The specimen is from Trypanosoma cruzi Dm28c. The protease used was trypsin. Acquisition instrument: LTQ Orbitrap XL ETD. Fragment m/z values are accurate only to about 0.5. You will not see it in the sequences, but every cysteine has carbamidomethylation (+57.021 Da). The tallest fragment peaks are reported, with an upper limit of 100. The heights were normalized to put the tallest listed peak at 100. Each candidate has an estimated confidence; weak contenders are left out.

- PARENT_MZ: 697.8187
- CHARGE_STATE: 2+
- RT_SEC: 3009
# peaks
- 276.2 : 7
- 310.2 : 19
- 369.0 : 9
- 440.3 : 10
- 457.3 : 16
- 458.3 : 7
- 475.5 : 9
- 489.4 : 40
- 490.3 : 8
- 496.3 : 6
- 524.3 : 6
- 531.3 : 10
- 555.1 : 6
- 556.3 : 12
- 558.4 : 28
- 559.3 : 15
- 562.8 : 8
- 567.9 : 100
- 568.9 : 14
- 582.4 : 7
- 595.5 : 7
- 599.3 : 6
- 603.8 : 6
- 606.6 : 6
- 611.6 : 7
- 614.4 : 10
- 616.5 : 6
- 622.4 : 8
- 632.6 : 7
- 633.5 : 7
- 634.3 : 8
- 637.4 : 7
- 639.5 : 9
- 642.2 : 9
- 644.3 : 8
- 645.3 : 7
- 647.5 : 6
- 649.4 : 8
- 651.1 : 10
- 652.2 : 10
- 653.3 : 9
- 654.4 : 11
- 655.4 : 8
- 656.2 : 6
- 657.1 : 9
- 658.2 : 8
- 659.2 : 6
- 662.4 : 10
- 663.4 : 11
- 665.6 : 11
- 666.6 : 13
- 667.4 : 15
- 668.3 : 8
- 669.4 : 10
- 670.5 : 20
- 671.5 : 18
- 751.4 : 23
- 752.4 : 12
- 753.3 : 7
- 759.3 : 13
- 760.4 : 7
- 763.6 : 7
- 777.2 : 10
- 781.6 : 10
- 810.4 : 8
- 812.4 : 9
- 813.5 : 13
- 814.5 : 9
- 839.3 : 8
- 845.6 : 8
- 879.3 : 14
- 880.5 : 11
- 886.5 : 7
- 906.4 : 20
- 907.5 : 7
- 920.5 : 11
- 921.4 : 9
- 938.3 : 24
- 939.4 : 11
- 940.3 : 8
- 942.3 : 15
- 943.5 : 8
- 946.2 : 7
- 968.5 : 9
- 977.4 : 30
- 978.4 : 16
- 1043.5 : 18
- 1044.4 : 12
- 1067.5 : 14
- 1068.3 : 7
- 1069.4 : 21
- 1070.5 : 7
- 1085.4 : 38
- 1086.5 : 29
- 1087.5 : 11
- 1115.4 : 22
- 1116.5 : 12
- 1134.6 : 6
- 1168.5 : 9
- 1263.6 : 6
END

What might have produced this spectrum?
MGYTEEQVFKY
How sure: 99%

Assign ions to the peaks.
* 1085.4 = b_9
* 1086.5 = b_9 13C
* 938.3 = b_8
* 310.2 = y_2
* 1043.5 = y_8
* 457.3 = y_3
* 942.3 = y_7
* 1067.5 = b_9-H2O
* 813.5 = y_6
* 556.3 = y_4
* 1044.4 = y_8 13C
* 939.4 = b_8 13C
* 440.3 = y_3-NH3
* 814.5 = y_6 13C
* 943.5 = y_7 13C
* 839.3 = b_7
* 582.4 = b_5
* 1263.6 = y_10
* 603.8 = y_9++

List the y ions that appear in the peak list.
y2, y3, y4, y6, y7, y8, y9 and y10.

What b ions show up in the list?
b5, b7, b8 and b9.

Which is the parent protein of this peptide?
Cytochrome-b5 reductase (TCDM_06433, V5DCP7), residues 165 to 175.